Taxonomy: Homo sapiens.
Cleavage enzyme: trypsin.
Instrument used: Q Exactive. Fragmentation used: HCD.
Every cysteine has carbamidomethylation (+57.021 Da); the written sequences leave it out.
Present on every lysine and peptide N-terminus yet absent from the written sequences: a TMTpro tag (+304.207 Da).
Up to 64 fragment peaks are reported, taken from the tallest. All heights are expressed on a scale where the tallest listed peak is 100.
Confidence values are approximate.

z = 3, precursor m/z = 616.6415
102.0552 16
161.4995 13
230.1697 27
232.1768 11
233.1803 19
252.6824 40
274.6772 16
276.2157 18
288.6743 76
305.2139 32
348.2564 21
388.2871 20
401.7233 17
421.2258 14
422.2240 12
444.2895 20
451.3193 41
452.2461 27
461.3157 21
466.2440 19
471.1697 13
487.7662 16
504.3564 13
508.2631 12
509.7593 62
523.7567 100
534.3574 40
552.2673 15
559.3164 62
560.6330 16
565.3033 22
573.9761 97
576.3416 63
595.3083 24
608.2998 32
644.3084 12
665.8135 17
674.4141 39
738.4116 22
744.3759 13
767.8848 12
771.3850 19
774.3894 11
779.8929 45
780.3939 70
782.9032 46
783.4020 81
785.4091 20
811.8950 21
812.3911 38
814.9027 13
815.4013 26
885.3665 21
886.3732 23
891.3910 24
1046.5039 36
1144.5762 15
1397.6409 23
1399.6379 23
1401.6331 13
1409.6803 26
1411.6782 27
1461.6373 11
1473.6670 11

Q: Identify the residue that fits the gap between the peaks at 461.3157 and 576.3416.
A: The two peaks differ by 115.0259; this matches aspartate (D), residue mass 115.0269.

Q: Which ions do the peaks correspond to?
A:
451.3193: y1 +K
461.3157: b1 +R
576.3416: b2 +D
288.6743: b2++
401.7233: b4++ +PE
466.2440: b5++ +E
1046.5039: b6 +D
523.7567: b6++
552.2673: b7++ +G
534.3574: y2-CH4SO
738.4116: y4-CH4SO
559.3164: b2-NH3
785.4091: b4-NH3
595.3083: precursor-CH4SO+++
471.1697: DPEE internal
102.0552: Imm-E
305.2139: cleaved tag

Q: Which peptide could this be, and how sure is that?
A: RDPEEDGM[Oxidation]M[Oxidation]K, near certain, 99%

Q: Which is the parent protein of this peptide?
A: Cohesin subunit SA-2 (STAG2, Q8N3U4), residues 440 to 449.

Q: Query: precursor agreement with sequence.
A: The expected m/z is 616.6423, making the error -1.3 ppm.